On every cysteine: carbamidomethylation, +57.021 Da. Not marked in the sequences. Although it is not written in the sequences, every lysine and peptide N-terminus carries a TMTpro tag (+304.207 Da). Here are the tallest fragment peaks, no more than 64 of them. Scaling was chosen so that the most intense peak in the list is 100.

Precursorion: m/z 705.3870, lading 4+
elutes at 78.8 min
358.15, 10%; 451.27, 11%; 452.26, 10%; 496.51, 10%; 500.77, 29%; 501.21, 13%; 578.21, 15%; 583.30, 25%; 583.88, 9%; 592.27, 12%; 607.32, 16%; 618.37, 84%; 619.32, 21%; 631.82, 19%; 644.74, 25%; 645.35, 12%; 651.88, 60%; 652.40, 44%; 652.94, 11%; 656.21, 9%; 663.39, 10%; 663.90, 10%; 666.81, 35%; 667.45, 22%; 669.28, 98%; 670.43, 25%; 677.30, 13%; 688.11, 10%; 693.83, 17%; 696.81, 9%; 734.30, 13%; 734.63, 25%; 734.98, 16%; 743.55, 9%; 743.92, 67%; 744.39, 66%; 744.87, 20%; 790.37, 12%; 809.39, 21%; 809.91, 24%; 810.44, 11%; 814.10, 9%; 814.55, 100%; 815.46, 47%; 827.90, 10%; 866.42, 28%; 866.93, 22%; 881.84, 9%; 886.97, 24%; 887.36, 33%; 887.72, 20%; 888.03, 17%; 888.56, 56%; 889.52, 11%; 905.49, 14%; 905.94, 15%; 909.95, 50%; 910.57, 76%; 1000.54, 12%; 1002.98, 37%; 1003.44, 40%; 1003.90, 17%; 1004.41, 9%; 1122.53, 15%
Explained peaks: {"451.27": "y1", "651.88": "y8^2", "743.92": "y10^2", "866.42": "y12^2", "578.21": "y12^3", "909.95": "y13^2", "1003.44": "y14^2", "669.28": "y14^3", "618.37": "b3", "814.55": "b5", "1000.54": "b6", "666.81": "b9^2", "905.49": "b13^2", "809.39": "y11^2 or y18-H2O^3", "619.32": "b3 13C", "815.46": "b5 13C"}
Proposed peptide: ALEPVWSNMALHRPAEFNK (very high, 99%)
Modifications: only the fixed ones
Formula: C116[13C]14H202N30[15N]4O33S
Monoisotopic mass: 2817.5245 Da
Explained intensity: 43%
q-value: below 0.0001
Taxon: Streptomyces formicae
Observed mass: 2817.519 Da

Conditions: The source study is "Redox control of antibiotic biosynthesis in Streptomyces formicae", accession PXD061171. Origin (species): Streptomyces formicae. Sample details: material: whole-cell biomass; medium: SFM agar; time: 5 days growth. The sample was digested using trypsin. MS instrument: Orbitrap Eclipse | fragmentation: CID. Low-resolution MS/MS; allow 0.5 m/z on fragment masses.